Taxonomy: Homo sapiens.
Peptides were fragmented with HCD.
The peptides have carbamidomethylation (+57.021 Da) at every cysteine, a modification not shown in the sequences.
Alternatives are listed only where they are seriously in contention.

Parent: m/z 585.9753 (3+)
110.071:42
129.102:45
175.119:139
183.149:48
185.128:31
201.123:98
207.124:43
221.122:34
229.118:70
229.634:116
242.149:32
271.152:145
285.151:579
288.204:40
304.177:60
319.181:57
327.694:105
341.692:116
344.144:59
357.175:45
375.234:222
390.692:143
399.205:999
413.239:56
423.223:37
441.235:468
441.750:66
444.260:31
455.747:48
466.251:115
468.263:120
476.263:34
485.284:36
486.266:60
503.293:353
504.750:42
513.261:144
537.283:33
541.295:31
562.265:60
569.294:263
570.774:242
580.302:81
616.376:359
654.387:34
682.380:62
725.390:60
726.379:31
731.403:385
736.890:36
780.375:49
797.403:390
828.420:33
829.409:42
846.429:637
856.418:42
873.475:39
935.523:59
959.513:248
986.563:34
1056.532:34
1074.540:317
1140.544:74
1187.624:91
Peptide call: RFHQLDIDDLQSIR (confidence 99%)
Molecular formula: C76H122N24O24 | Calculated mass: 1754.9064 Da | Matched intensity: 85% | Bond coverage: 12 of 13 | Precursor neutral mass: 1754.904 Da | Stretches of unproven order: R1-F2
Ion assignments: 175.119 (y1 +R); 288.204 (y2 +I); 375.234 (y3 +S); 503.293 (y4 +Q); 616.376 (y5 +L); 731.403 (y6 +D); 846.429 (y7 +D); 959.513 (y8 +I); 1074.540 (y9 +D); 1187.624 (y10 +L); 304.177 (b2 +RF); 441.235 (b3 +H); 221.122 (b3++); 569.294 (b4 +Q); 285.151 (b4++); 682.380 (b5 +L); 341.692 (b5++); 797.403 (b6 +D); 399.205 (b6++); 455.747 (b7++ +I); 513.261 (b8++ +D); 1140.544 (b9 +D); 570.774 (b9++); 485.284 (y4-H2O); 486.266 (y4-NH3); 828.420 (y7-H2O); 829.409 (y7-NH3); 1056.532 (y9-H2O); 423.223 (b3-H2O); 780.375 (b6-NH3); 390.692 (b6-NH3++); 504.750 (b8-NH3++); 562.265 (b9-NH3++); 413.239 (a3); 541.295 (a4); 580.302 (precursor-NH3+++); 201.123 (int SI); 229.118 (int LD); 242.149 (int QL); 344.144 (int DID); 357.175 (int QLD); 110.071 (Imm-H)